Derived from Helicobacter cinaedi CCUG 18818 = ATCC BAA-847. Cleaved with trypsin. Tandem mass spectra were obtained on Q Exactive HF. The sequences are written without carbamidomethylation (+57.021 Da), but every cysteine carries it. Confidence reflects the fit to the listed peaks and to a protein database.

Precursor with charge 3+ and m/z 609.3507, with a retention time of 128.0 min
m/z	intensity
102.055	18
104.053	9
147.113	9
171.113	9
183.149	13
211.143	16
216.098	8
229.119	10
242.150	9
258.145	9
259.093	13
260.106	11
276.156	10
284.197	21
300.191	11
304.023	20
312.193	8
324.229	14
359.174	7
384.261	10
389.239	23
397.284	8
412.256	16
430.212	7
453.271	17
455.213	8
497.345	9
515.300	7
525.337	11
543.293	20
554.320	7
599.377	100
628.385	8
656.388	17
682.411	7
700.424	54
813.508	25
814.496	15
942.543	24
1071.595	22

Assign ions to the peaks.
imm. E 102.06
imm. M 104.05
y1 147.11
b2 171.11
internal-PL-CO 183.15
internal-PL 211.14
internal-VE 229.12
internal-IGA 242.15
y2-H2O 258.15
internal-EE 259.09
internal-GAM 260.11
y2 276.16
b3 284.20
y5++ 300.19
internal-ITP 312.19
internal-PLL 324.23
internal-GAMV 359.17
y3 389.24
b4 397.28
internal-PLLE 453.27
a6 497.35
b6 525.34
y5 599.38
a7 628.39
b7 656.39
y6-H2O 682.41
y6 700.42
y7 813.51
y8 942.54
y9 1071.60

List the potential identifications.
LGIIGAMVEEITPLLEK
Match confidence: confident
Close rivals: none found

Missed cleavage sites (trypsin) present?
None were missed.

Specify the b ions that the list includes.
b2, b3, b4, b6 and b7.

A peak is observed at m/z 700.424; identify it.
The identity of the m/z 700.424 peak is y6: the last 6 residues (TPLLEK), charge 1+.